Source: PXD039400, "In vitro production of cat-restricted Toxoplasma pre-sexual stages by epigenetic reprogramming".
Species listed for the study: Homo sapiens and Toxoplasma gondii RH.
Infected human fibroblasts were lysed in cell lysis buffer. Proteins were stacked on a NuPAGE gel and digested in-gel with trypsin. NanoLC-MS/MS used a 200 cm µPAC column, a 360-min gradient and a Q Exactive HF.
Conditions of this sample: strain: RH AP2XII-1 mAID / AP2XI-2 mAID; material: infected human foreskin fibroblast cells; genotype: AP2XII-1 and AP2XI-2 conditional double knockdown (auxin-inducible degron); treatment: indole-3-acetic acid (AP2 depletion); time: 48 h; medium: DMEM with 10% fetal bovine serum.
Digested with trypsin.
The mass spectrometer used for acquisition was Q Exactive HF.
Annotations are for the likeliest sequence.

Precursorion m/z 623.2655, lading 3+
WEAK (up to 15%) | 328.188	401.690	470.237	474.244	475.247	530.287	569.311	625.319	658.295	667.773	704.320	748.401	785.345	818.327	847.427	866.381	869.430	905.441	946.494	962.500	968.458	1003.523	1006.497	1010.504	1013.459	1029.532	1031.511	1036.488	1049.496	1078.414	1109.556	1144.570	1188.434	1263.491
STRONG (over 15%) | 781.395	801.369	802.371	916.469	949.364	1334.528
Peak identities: 470.237 y4; 658.295 y6; 667.773 y12²⁺; 818.327 y7; 949.364 y8; 1078.414 y9; 1263.491 y11; 1334.528 y12
Candidate sequences:
1. FGETVAGQEMC(+57.02)GMHDAK: high
Elemental formula: C76H118N22O27S3 | Calculated mass: 1866.7699 Da | Cleavages seen: 7 of 16 | From protein: P-type sodium-transporting ATPase4 (ATP4, B9QMJ0) | Organism: Toxoplasma gondii | Neutral mass: 1866.775 Da | Stretches of unproven order: F1-V5, G7-Q8, G12-M13, H14-K17